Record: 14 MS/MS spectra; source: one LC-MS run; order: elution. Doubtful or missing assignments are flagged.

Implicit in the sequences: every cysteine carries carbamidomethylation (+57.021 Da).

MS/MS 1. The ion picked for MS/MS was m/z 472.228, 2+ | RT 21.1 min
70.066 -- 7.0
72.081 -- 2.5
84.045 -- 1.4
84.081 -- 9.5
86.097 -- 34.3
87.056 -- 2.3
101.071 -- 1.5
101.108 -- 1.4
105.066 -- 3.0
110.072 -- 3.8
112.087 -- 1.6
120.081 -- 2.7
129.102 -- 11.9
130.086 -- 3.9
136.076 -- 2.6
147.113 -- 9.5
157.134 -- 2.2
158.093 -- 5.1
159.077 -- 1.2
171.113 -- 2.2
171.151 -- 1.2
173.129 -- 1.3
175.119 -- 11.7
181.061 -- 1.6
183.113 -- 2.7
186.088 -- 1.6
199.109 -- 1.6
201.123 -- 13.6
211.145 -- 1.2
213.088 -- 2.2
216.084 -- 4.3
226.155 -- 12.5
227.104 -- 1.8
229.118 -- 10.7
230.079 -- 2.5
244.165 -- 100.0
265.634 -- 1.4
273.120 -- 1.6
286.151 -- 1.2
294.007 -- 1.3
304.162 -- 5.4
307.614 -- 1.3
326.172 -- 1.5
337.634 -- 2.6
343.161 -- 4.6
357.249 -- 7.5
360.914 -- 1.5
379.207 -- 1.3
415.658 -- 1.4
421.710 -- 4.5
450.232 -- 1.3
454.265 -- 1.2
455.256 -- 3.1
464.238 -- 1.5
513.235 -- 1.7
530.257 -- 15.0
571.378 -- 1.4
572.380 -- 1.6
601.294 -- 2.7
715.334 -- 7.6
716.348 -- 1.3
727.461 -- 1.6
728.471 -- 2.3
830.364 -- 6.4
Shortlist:
#1 IDNAPEER (99%)
Peaks accounted for: y1 at 175.119; y2 at 304.162; y4 at 530.257; y4++ at 265.634; y5 at 601.294; y6 at 715.334; y7 at 830.364; b2 at 229.118; b3 at 343.161; y1-NH3 at 158.093; y2-H2O at 286.151; y4-NH3 at 513.235; a2 at 201.123; P immonium at 70.066; E-H2O immonium at 84.045; L/I immonium at 86.097; N immonium at 87.056; R-NH3 immonium at 112.087

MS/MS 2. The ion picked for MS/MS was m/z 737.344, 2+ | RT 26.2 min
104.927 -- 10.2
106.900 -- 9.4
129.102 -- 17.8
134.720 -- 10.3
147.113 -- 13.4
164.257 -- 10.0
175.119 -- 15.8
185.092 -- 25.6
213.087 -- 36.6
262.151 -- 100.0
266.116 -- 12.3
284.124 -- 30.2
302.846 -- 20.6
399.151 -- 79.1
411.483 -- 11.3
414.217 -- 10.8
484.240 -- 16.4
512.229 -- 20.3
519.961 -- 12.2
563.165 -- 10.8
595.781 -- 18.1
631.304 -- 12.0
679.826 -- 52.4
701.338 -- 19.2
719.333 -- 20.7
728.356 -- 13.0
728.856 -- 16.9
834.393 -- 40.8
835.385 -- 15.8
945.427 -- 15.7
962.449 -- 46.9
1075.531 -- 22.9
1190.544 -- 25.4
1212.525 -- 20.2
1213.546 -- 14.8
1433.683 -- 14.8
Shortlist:
#1 DPADIQAEKEDSR (99%)
Peaks accounted for: y1 at 175.119; y2 at 262.151; y7 at 834.393; y8 at 962.449; y9 at 1075.531; y10 at 1190.544; y10++ at 595.781; y11++ at 631.304; y12++ at 679.826; b2 at 213.087; b3 at 284.124; b4 at 399.151; b5 at 512.229; b11 at 1212.525; y8-NH3 at 945.427; b3-H2O at 266.116; a2 at 185.092; a5 at 484.240

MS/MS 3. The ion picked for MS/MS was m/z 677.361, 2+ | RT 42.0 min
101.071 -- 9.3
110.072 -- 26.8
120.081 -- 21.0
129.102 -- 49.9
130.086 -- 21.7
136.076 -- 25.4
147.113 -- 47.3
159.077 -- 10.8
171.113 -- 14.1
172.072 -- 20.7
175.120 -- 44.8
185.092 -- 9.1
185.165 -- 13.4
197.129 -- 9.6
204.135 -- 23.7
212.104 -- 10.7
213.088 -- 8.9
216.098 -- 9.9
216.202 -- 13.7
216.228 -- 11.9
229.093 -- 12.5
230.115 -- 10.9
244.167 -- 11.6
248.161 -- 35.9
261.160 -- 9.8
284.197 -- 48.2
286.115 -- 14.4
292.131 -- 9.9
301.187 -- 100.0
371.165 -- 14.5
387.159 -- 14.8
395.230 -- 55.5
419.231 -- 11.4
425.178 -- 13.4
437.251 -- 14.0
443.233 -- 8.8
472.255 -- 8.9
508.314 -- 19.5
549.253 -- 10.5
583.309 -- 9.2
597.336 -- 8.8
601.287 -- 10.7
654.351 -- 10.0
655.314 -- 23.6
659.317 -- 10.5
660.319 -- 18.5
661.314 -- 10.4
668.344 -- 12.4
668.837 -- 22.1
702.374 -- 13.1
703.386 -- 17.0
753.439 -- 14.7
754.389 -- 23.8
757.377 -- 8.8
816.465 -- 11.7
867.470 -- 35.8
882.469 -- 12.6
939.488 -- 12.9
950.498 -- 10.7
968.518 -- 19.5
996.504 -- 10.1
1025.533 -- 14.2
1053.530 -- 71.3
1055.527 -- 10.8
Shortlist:
#1 [Acetyl]-RGDIIGVEGNPGK (60%)
Peaks accounted for: y1 at 147.113; y2 at 204.135; y3 at 301.187; y5 at 472.255; y6 at 601.287; y8 at 757.377; b3 at 371.165; b5 at 597.336; b6 at 654.351; b7 at 753.439; b8 at 882.469; b9 at 939.488; b10 at 1053.530; y1-H2O at 129.102; y1-NH3 at 130.086; a10 at 1025.533; parent-H2O++ at 668.344; parent-NH3++ at 668.837; internal-IIG at 284.197

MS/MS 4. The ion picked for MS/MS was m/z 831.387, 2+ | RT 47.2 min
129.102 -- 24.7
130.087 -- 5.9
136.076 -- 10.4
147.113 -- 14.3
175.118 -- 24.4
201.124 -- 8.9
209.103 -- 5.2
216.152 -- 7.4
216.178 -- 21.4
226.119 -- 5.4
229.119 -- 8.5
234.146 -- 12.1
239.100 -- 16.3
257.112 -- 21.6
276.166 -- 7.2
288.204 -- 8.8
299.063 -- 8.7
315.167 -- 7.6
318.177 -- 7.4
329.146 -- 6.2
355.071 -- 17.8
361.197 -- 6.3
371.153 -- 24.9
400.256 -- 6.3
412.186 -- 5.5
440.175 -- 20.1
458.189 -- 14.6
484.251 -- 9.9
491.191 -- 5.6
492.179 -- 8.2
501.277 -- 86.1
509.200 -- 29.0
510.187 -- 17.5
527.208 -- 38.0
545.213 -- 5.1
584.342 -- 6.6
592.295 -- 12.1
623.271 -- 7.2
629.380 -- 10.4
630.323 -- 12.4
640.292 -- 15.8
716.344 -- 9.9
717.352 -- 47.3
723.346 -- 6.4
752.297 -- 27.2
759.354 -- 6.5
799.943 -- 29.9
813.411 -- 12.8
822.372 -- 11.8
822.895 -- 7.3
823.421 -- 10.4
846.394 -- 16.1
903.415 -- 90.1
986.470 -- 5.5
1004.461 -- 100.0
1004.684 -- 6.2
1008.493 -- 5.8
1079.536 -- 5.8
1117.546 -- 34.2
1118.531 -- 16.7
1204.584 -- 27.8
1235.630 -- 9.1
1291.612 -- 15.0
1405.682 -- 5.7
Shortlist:
#1 [Acetyl]-VDNSSLTGESEPQTR (90%)
Peaks accounted for: y1 at 175.118; y2 at 276.166; y4 at 501.277; y5 at 630.323; y6 at 717.352; y7 at 846.394; y8 at 903.415; y9 at 1004.461; y10 at 1117.546; y11 at 1204.584; y12 at 1291.612; b2 at 257.112; b3 at 371.153; b4 at 458.189; b5 at 545.213; b7 at 759.354; y4-NH3 at 484.251; b2-H2O at 239.100; b4-H2O at 440.175; b5-H2O at 527.208; b6-H2O at 640.292; a2 at 229.119; parent-H2O++ at 822.372; internal-SL at 201.124; internal-PQ at 226.119

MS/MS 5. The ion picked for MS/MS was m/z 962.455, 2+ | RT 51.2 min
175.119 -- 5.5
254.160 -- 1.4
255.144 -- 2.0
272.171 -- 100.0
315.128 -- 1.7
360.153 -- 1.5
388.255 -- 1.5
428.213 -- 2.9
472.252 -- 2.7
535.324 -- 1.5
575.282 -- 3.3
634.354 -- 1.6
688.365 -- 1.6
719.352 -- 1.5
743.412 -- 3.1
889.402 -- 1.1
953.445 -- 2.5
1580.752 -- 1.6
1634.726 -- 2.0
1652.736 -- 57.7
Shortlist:
#1 [Acetyl]-FSTVTGESGSADTVRDPR (35%)
Peaks accounted for: y1 at 175.119; y2 at 272.171; y6 at 743.412; b16 at 1652.736; y2-H2O at 254.160; y2-NH3 at 255.144; b3-H2O at 360.153; b16-H2O at 1634.726; parent-H2O++ at 953.445; internal-DTVR at 472.252

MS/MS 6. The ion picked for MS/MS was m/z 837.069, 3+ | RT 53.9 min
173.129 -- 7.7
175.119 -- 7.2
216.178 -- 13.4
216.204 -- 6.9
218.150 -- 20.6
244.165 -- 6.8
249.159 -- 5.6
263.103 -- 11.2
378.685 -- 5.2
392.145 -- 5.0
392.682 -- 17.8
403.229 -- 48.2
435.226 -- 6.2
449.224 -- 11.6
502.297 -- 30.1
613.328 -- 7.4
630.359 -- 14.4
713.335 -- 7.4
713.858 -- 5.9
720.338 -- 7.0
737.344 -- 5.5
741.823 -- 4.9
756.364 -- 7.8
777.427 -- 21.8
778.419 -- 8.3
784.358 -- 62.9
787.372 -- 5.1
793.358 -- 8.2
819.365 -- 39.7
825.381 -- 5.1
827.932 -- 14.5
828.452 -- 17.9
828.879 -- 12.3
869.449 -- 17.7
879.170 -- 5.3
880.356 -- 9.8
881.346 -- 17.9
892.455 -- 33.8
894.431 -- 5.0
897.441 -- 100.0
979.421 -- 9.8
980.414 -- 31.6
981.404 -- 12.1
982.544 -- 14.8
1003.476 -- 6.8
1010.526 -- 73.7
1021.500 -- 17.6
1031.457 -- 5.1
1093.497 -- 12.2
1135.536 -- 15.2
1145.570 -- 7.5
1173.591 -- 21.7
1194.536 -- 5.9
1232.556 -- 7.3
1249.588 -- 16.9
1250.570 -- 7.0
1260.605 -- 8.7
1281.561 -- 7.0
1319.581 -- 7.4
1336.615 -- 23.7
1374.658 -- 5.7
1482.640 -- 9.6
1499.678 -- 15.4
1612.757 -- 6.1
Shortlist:
#1 TS[Formyl]RPENAIIYSNNEDFQVGQAK (40%)
#2 [Formyl]-TSRPENAIIYSNNEDFQVGQAK (35%)
#3 T[Formyl]SRPENAIIYSNNEDFQVGQAK (5%)
Localization is not certain.
Peaks accounted for (top candidate): y2 at 218.150; y4 at 403.229; y5 at 502.297; y6 at 630.359; y7 at 777.427; y8 at 892.455; y9 at 1021.500; y10 at 1135.536; y11 at 1249.588; y12 at 1336.615; y13 at 1499.678; y14 at 1612.757; b7 at 784.358; b7++ at 392.682; b8 at 897.441; b8++ at 449.224; b9 at 1010.526; b10 at 1173.591; b12 at 1374.658; y6-NH3 at 613.328; y9-H2O at 1003.476; y11-NH3 at 1232.556; y12-NH3 at 1319.581; y13-NH3 at 1482.640; y13-NH3++ at 741.823; a7 at 756.364; a8 at 869.449; internal-DF at 263.103; internal-EDF at 392.145

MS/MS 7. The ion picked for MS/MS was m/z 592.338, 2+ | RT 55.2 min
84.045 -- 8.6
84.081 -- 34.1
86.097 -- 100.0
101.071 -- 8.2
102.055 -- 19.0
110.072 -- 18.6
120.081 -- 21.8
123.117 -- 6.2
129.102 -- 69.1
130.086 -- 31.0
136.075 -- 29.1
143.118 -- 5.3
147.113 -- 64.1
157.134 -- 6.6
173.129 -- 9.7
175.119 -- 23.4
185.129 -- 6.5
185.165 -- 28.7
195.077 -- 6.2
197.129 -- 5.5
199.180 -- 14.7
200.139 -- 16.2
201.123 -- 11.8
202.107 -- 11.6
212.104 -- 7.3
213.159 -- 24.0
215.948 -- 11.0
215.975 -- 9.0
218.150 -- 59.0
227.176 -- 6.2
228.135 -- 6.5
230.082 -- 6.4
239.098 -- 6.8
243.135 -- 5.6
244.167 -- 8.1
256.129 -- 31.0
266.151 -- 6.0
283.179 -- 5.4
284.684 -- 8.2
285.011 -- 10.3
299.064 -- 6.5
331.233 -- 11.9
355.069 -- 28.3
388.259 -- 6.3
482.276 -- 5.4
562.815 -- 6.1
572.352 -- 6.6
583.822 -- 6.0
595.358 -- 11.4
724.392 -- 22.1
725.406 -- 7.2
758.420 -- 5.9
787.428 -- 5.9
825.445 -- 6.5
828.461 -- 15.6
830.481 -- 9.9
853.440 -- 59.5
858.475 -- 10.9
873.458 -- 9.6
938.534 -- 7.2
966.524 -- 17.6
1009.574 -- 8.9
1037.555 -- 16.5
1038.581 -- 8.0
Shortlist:
#1 [Delta:H(2)C(2)]-RGEILEEIAK (55%)
Peaks accounted for: y1 at 147.113; y2 at 218.150; y3 at 331.233; b4 at 482.276; b5 at 595.358; b6 at 724.392; b7 at 853.440; b8 at 966.524; b9 at 1037.555; y1-H2O at 129.102; y1-NH3 at 130.086; y2-H2O at 200.139; y2-NH3 at 201.123; a7 at 825.445; a8 at 938.534; parent-NH3++ at 583.822; E-H2O immonium at 84.045; K-NH3 immonium at 84.081; L/I immonium at 86.097; E immonium at 102.055

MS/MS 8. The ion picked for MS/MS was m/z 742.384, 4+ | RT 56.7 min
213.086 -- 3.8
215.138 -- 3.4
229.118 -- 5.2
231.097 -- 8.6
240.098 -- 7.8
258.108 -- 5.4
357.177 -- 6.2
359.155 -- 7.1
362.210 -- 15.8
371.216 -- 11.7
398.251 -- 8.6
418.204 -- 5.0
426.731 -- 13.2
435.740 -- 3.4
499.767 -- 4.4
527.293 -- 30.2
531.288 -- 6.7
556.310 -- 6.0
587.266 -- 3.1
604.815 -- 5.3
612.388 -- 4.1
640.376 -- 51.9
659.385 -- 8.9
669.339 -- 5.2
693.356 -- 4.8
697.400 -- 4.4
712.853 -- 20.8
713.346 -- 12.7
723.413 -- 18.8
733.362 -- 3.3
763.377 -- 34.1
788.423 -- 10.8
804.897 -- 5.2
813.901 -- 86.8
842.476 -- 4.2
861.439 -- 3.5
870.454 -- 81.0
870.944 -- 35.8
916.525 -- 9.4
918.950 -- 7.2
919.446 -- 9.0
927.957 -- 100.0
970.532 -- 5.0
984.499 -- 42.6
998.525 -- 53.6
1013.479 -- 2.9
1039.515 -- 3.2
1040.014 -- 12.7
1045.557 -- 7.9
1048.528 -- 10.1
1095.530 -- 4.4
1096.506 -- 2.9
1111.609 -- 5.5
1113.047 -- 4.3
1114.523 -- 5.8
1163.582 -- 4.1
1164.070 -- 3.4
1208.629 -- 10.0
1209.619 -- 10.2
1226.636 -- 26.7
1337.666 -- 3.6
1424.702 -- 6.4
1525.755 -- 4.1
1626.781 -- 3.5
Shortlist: not identified

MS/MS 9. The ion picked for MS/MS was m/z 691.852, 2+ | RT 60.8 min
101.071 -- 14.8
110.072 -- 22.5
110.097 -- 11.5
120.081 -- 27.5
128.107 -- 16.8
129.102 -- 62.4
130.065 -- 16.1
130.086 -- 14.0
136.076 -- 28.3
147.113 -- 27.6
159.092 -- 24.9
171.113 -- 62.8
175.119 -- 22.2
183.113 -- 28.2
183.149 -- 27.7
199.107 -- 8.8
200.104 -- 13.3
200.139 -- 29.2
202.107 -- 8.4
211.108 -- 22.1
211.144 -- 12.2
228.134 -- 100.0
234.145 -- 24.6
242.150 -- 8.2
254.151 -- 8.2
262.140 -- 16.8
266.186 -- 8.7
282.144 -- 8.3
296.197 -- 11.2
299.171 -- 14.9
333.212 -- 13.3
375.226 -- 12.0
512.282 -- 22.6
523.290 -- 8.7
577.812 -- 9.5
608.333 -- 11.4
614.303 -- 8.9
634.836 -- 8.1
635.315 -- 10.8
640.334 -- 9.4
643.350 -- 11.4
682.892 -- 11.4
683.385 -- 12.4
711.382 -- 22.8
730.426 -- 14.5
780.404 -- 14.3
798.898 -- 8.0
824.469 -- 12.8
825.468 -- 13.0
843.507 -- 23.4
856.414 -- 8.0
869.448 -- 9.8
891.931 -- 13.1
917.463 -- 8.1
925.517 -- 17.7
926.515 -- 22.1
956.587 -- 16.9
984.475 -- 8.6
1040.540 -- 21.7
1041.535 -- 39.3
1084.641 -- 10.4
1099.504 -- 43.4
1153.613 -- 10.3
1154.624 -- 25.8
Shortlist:
#1 [Acetyl]-LKDDNFFQVSK (90%)
Peaks accounted for: y1 at 147.113; y2 at 234.145; y3 at 333.212; y5 at 608.333; y7 at 869.448; y8 at 984.475; y9 at 1099.504; y10++ at 614.303; y1-H2O at 129.102; y1-NH3 at 130.086; b2-H2O at 266.186; a1 at 128.107; Q immonium at 101.071; F immonium at 120.081

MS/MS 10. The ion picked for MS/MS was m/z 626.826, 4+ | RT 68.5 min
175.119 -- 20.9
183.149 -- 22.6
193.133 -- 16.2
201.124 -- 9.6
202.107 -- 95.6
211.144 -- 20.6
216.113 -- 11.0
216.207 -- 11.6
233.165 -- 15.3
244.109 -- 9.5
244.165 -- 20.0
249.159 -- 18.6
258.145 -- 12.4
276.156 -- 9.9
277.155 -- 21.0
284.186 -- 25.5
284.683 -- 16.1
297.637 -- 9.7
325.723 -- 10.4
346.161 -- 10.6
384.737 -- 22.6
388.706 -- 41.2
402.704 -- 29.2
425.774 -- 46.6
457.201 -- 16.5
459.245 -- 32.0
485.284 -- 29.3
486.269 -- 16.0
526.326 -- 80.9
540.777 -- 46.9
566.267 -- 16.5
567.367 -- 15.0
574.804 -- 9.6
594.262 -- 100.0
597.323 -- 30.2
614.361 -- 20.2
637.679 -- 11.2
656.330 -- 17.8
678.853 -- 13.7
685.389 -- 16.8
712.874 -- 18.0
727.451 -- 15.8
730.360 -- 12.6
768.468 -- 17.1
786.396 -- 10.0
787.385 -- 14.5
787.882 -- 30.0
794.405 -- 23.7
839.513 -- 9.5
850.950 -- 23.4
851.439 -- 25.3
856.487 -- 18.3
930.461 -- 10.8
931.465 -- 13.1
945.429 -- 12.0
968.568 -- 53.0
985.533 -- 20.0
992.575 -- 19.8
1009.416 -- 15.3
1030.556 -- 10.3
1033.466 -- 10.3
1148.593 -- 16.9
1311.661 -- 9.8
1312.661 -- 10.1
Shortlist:
#1 [Acetyl]-REEHPLLYLYYEELKQNPK (65%)
Peaks accounted for: y2 at 244.165; y4 at 486.269; y5 at 614.361; y6 at 727.451; y7 at 856.487; y8 at 985.533; y9 at 1148.593; y9++ at 574.804; y10 at 1311.661; y10++ at 656.330; y11++ at 712.874; y12++ at 794.405; y13++ at 850.950; y15+++ at 637.679; b3 at 457.201; b4 at 594.262; b4++ at 297.637; b5++ at 346.161; b6++ at 402.704; b7++ at 459.245; b8++ at 540.777; b9++ at 597.323; b10++ at 678.853; b6-H2O at 786.396; a4 at 566.267; y10 M+1 at 1312.661

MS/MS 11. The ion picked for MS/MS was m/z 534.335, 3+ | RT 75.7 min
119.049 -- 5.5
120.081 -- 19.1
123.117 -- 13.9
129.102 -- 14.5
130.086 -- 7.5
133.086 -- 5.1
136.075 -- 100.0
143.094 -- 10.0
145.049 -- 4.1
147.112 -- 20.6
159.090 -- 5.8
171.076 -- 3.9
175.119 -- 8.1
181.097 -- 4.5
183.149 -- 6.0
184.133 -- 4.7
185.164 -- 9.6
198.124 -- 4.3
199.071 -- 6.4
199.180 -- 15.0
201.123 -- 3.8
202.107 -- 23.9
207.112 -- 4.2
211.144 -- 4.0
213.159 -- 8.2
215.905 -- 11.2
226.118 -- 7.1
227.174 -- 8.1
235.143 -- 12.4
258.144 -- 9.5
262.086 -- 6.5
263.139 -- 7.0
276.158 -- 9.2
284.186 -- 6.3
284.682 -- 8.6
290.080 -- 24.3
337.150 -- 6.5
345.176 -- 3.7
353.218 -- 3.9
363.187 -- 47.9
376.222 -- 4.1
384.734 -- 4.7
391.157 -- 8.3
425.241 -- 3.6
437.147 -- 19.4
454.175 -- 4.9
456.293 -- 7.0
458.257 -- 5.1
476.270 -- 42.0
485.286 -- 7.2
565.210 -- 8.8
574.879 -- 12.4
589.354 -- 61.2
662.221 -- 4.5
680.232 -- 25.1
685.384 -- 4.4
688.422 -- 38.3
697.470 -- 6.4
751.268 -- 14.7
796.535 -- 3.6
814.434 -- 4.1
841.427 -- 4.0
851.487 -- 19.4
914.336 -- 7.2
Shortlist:
#1 [Delta:H(2)C(2)]-QAQVPLAAVIKPLAR (35%)
Peaks accounted for: y1 at 175.119; y4 at 456.293; y6 at 697.470; y7 at 796.535; y11++ at 574.879; b2 at 226.118; y5-NH3++ at 284.186; b3-NH3 at 337.150; a2 at 198.124

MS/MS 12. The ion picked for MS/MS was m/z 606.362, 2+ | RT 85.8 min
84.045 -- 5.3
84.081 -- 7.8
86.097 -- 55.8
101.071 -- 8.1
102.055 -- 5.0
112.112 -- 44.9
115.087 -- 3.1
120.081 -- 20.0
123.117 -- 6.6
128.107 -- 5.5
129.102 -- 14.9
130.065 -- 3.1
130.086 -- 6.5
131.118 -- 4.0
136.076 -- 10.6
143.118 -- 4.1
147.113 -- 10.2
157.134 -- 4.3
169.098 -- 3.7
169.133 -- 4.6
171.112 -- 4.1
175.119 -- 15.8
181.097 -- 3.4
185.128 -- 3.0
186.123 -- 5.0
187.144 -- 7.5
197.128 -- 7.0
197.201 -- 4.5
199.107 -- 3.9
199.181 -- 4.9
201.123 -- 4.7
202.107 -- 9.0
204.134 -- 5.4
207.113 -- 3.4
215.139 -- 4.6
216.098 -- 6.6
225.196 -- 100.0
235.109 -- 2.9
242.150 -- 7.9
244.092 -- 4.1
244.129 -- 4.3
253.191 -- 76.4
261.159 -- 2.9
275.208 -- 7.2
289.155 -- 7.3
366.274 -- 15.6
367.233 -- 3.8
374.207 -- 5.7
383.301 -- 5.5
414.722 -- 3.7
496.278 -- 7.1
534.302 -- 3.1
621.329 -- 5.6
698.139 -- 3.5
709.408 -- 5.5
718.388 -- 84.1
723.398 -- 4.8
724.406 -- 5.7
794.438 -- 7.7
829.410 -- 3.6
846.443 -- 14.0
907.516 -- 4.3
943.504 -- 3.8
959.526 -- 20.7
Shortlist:
#1 [Delta:H(2)C(2)]-LLLQPSPYVR (85%)
Peaks accounted for: y1 at 175.119; y4 at 534.302; y5 at 621.329; y6 at 718.388; y7 at 846.443; y8 at 959.526; b2 at 253.191; b3 at 366.274; y7-NH3 at 829.410; y7-H2O++ at 414.722; a1 at 112.112; a2 at 225.196; internal-LQ at 242.150; Q-NH3 immonium at 84.045; L/I immonium at 86.097; Q immonium at 101.071; Y immonium at 136.076

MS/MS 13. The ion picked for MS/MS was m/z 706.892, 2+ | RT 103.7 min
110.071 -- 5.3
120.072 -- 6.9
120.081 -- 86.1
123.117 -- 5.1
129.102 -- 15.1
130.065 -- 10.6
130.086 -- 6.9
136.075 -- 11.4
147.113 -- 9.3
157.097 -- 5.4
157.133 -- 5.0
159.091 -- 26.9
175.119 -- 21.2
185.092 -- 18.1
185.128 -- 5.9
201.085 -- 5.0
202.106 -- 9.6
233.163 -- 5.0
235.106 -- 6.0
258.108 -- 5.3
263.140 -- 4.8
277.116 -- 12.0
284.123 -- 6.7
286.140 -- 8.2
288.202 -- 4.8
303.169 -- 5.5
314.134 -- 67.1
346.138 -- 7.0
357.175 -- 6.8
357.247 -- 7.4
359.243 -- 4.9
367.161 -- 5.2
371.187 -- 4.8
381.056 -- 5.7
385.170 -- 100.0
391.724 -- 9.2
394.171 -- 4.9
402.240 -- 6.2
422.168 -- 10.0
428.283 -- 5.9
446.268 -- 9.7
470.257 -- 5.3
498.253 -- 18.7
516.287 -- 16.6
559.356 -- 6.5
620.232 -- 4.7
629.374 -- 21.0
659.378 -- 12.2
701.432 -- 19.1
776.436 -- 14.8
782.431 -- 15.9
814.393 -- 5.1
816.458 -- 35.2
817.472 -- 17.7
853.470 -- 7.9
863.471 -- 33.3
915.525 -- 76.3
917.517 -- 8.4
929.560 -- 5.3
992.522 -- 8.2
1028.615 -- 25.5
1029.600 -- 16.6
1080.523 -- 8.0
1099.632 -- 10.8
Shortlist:
#1 [Delta:H(2)C(2)]-TGEAIVDAALSALR (85%)
Peaks accounted for: y1 at 175.119; y2 at 288.202; y3 at 359.243; y4 at 446.268; y5 at 559.356; y7 at 701.432; y8 at 816.458; y9 at 915.525; y10 at 1028.615; y11 at 1099.632; b2 at 185.092; b3 at 314.134; b4 at 385.170; b5 at 498.253; b4-H2O at 367.161; a2 at 157.097; a3 at 286.140; a4 at 357.175; a5 at 470.257; internal-AI-CO at 157.133; internal-AI at 185.128; internal-EA at 201.085; internal-GEA at 258.108

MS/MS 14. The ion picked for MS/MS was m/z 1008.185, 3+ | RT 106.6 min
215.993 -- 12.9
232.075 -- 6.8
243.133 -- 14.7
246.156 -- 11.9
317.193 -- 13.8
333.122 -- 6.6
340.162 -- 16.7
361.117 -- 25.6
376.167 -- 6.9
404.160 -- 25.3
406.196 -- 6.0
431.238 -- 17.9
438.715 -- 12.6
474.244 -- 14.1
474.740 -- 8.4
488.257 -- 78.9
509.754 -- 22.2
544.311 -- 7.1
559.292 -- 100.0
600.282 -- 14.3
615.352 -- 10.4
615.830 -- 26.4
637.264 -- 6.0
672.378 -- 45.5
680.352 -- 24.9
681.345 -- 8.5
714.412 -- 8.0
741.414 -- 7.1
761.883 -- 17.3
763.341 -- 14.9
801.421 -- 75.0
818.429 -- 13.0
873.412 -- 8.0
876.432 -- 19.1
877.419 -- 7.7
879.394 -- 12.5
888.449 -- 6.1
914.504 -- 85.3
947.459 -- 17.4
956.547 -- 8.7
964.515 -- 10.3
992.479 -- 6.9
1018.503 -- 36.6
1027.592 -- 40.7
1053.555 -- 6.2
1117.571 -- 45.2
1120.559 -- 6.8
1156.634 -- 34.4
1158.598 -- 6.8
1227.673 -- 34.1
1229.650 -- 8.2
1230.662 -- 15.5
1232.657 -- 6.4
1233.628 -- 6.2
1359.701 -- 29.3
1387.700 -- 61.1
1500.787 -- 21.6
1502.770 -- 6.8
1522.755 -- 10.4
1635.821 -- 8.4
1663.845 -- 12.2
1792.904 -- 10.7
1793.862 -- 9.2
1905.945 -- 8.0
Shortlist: no confident match

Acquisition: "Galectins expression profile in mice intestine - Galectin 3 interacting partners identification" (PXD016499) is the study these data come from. Material from Mus musculus was analysed. Jejunum enterocyte lysates (Triton X-100/NP40); lactose-agarose pull-down with on-bead trypsin/LysC digestion, or Gal3-His Ni-NTA pull-down, SDS-PAGE band, in-gel digestion, StageTip desalting; nanoLC-MS/MS on Q Exactive HF-X or Orbitrap Fusion. Conditions of this sample: strain: C57BL/6; material: jejunum enterocytes. Proteolysis was carried out with trypsin. Peptide fragmentation: HCD.